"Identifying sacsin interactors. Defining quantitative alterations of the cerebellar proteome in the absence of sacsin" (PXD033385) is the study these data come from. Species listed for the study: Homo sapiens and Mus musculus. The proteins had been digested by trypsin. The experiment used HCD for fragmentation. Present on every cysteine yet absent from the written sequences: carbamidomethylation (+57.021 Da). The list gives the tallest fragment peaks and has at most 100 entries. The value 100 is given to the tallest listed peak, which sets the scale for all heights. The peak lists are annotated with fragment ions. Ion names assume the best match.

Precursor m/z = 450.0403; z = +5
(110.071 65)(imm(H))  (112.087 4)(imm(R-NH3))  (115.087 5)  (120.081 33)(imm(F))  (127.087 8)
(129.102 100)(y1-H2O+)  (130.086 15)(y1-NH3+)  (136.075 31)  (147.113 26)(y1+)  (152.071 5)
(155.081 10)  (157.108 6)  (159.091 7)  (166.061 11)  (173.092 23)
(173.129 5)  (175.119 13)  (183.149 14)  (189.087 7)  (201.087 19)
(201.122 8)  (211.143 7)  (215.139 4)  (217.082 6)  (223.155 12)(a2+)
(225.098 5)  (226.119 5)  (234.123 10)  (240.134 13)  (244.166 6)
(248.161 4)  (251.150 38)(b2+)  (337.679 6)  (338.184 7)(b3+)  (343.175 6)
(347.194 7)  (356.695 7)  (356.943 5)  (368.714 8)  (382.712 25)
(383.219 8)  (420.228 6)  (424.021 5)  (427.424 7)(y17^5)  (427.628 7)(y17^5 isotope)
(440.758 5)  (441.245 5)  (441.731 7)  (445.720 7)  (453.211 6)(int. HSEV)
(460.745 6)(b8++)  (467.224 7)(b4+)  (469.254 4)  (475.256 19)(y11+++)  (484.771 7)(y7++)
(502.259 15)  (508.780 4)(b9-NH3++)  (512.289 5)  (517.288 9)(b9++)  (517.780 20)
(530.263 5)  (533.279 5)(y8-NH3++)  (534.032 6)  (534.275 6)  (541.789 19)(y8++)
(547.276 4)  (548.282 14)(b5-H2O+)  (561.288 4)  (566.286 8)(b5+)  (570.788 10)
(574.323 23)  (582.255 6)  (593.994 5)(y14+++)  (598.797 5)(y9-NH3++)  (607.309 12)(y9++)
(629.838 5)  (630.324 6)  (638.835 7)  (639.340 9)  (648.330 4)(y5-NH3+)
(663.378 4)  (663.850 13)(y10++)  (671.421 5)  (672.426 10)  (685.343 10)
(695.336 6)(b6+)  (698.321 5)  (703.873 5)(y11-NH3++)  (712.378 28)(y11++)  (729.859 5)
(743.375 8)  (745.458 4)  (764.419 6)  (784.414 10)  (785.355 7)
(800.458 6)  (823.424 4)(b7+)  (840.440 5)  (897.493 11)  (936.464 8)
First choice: LHSEVEKPLMNFRENFKK - 99%
Mods: none
Molecular formula: C101H160N28O28S
Theoretical neutral mass: 2245.1678 Da
Precursor mass error: -1.2 ppm
Cleavages seen: 12 of 17
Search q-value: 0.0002
Observed mass: 2245.165 Da
Stretches of unproven order: F12-K17